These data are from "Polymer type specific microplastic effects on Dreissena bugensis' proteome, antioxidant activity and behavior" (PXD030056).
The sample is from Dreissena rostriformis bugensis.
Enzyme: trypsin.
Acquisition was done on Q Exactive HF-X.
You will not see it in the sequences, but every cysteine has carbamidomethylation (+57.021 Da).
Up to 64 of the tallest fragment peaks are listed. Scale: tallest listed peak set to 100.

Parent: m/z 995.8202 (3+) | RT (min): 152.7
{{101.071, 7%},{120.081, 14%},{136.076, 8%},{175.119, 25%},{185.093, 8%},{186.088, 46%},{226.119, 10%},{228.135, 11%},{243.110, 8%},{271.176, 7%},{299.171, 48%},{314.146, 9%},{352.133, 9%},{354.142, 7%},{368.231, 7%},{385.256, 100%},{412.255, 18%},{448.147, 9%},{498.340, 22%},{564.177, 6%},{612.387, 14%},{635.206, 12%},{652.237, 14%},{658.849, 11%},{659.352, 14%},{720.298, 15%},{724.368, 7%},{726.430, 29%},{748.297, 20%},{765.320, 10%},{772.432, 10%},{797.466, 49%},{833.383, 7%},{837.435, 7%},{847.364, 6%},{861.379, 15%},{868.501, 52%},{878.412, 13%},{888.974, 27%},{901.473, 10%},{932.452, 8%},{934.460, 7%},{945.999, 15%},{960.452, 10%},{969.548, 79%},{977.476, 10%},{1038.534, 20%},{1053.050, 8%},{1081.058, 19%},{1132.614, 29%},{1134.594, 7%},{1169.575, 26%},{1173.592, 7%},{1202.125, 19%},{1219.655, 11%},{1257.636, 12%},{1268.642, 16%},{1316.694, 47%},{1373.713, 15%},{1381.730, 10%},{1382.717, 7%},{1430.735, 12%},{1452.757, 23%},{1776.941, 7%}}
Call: GFM(+15.99)DNALLVFTTDNGGPSYTAANNLPLR (prob. 0.99)
Mods: oxidation on M3
Formula: C131H201N35O43S
Monoisotopic mass: 2984.4338 Da
Intensity explained: 70%
Bond coverage: 18 of 27
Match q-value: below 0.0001
Protein: Sulfatase N-terminal domain-containing protein (DPMN_016123, A0A9D4N937)
Protein positions: 224-251
Neutral mass: 2984.439 Da
Order taken from the database: G1-M3, D4-A6, F10-N14, P26-L27
Interpreted peaks:
{{101.071, 7%} = ?,{120.081, 14%} = imm F,{136.076, 8%} = imm Y,{175.119, 25%} = y1,{185.093, 8%} = int. PS,{186.088, 46%} = int. NA,{226.119, 10%} = ?,{228.135, 11%} = int. NL,{243.110, 8%} = ?,{271.176, 7%} = y2-NH3,{299.171, 48%} = int. NAL,{314.146, 9%} = ?,{352.133, 9%} = b3,{354.142, 7%} = ?,{368.231, 7%} = y3-NH3,{385.256, 100%} = y3,{412.255, 18%} = int. NALL,{448.147, 9%} = int. M(+15.99)DNA,{498.340, 22%} = y4,{564.177, 6%} = b5-NH3,{612.387, 14%} = y5,{635.206, 12%} = b6-NH3,{652.237, 14%} = b6,{658.849, 11%} = y12²⁺,{659.352, 14%} = y12²⁺ M+1,{720.298, 15%} = ?,{724.368, 7%} = ?,{726.430, 29%} = y6,{748.297, 20%} = b7-NH3,{765.320, 10%} = b7,{772.432, 10%} = ?,{797.466, 49%} = y7,{833.383, 7%} = ?,{837.435, 7%} = ?,{847.364, 6%} = ?,{861.379, 15%} = b8-NH3,{868.501, 52%} = y8,{878.412, 13%} = b8,{888.974, 27%} = ?,{901.473, 10%} = ?,{932.452, 8%} = ?,{934.460, 7%} = ?,{945.999, 15%} = ?,{960.452, 10%} = b9-NH3,{969.548, 79%} = y9,{977.476, 10%} = b9,{1038.534, 20%} = ?,{1053.050, 8%} = ?,{1081.058, 19%} = ?,{1132.614, 29%} = y10,{1134.594, 7%} = ?,{1169.575, 26%} = ?,{1173.592, 7%} = ?,{1202.125, 19%} = ?,{1219.655, 11%} = y11,{1257.636, 12%} = ?,{1268.642, 16%} = ?,{1316.694, 47%} = y12,{1373.713, 15%} = y13,{1381.730, 10%} = ?,{1382.717, 7%} = ?,{1430.735, 12%} = y14,{1452.757, 23%} = ?,{1776.941, 7%} = ?}